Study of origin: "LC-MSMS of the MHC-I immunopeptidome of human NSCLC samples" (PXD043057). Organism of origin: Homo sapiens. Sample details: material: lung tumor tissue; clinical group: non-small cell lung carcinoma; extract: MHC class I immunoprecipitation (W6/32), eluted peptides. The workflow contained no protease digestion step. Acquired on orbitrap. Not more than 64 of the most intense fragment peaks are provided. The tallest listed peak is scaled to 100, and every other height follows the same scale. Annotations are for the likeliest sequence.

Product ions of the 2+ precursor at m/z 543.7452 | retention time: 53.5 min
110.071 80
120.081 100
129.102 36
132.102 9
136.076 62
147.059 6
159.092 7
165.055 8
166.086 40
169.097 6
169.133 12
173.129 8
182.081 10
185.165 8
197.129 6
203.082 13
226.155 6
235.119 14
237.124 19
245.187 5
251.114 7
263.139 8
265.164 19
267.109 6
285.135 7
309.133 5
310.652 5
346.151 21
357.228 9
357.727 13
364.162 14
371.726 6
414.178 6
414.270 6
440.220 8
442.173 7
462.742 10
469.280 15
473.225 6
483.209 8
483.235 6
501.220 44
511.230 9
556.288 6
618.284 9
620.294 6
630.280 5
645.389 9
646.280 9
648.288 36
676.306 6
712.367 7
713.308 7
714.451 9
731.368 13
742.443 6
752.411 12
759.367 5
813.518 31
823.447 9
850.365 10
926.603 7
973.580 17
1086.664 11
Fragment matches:
166.086 y1
237.124 y2
235.119 b2
364.162 b3
501.220 b4
251.114 b4++
648.288 b5
850.365 b7
346.151 b3-H2O
483.209 b4-H2O
630.280 b5-H2O
473.225 a4
620.294 a5
267.109 internal-EH
285.135 internal-HF
414.178 internal-EHF
511.230 internal-PEHF
713.308 internal-PEHFVC
110.071 imm(H)
120.081 imm(F)
Best hit: HPEHFVCAF
Confidence in the match: almost certain
Calculated mass: 1085.4753 Da | Precursor error: +0.5 ppm | Explained intensity: 48% | Cleavages seen: 6 of 8 | Precursor neutral mass: 1085.476 Da | Order not fixed by the main ion series: H1-P2, V6-C7